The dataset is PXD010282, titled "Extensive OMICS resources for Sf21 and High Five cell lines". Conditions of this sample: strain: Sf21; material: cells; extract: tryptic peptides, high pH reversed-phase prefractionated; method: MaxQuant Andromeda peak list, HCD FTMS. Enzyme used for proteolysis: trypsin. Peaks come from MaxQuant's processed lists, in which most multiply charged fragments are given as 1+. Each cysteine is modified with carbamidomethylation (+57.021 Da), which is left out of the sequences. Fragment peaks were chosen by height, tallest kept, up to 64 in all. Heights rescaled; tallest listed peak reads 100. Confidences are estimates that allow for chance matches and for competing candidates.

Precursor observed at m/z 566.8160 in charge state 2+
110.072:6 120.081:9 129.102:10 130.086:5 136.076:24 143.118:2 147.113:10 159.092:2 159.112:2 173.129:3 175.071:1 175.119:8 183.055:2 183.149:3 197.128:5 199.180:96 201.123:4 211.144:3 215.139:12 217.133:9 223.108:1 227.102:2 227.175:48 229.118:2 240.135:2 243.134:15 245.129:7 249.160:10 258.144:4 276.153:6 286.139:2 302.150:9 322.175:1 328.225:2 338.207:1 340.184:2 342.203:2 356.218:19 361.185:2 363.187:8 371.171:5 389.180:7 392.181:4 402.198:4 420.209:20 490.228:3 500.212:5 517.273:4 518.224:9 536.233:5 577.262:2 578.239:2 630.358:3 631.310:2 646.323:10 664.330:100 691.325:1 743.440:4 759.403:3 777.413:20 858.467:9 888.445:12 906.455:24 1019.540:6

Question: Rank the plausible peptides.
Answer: LLELPFGSEK
Assignment confidence: 99%
Alternative assignments: -

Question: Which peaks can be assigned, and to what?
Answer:
147.113,y1
276.153,y2
363.187,y3
420.209,y4
664.330,y6
777.413,y7
906.455,y8
1019.540,y9
227.175,b2
356.218,b3
129.102,y1-H2O
130.086,y1-NH3
258.144,y2-H2O
402.198,y4-H2O
646.323,y6-H2O
759.403,y7-H2O
888.445,y8-H2O
338.207,b3-H2O
199.180,a2
328.225,a3
183.149,internal LP-CO
211.144,internal LP
215.139,internal LE-CO
217.133,internal PF-CO
243.134,internal LE
245.129,internal PF
302.150,internal PFG
322.175,internal ELP-H2O
340.184,internal ELP
389.180,internal PFGS
518.224,internal PFGSE
120.081,imm F

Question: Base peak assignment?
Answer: That peak, m/z 664.330, is y6: the last 6 residues (PFGSEK), charge 1+.

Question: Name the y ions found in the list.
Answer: y1, y2, y3, y4, y6, y7, y8 and y9.

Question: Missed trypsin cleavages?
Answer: No, none.

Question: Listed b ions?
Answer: b2 and b3.